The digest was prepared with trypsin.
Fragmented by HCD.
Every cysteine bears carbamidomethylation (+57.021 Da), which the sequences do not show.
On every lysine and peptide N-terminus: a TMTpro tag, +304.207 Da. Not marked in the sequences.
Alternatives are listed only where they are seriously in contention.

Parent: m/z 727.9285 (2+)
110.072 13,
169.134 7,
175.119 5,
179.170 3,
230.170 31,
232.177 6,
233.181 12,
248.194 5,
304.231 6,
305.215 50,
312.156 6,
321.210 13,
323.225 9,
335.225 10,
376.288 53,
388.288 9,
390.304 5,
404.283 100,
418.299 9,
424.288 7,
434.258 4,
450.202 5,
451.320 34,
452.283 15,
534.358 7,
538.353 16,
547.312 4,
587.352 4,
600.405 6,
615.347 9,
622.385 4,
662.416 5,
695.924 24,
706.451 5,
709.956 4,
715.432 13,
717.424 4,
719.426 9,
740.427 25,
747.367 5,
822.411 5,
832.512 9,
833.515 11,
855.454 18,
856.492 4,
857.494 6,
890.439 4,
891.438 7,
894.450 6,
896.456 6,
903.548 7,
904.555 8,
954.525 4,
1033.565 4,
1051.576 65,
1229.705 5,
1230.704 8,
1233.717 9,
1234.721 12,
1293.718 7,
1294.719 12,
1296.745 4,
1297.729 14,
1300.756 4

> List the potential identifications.
#1 VPVDW(ox)SK, probability 90%

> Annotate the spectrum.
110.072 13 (?),
169.134 7 (?),
175.119 5 (?),
179.170 3 (?),
230.170 31 (?),
232.177 6 (?),
233.181 12 (?),
248.194 5 (?),
304.231 6 (?),
305.215 50 (cleaved tag),
312.156 6 (PVD internal),
321.210 13 (?),
323.225 9 (?),
335.225 10 (?),
376.288 53 (a1),
388.288 9 (?),
390.304 5 (?),
404.283 100 (b1),
418.299 9 (?),
424.288 7 (?),
434.258 4 (?),
450.202 5 (?),
451.320 34 (y1),
452.283 15 (?),
534.358 7 (?),
538.353 16 (y2),
547.312 4 (?),
587.352 4 (?),
600.405 6 (b3),
615.347 9 (?),
622.385 4 (?),
662.416 5 (?),
695.924 24 (?),
706.451 5 (?),
709.956 4 (?),
715.432 13 (b4),
717.424 4 (?),
719.426 9 (?),
740.427 25 (y3),
747.367 5 (?),
822.411 5 (?),
832.512 9 (?),
833.515 11 (?),
855.454 18 (y4),
856.492 4 (?),
857.494 6 (?),
890.439 4 (?),
891.438 7 (?),
894.450 6 (?),
896.456 6 (?),
903.548 7 (?),
904.555 8 (?),
954.525 4 (y5),
1033.565 4 (y6-H2O),
1051.576 65 (y6),
1229.705 5 (?),
1230.704 8 (?),
1233.717 9 (?),
1234.721 12 (?),
1293.718 7 (?),
1294.719 12 (?),
1296.745 4 (?),
1297.729 14 (?),
1300.756 4 (?)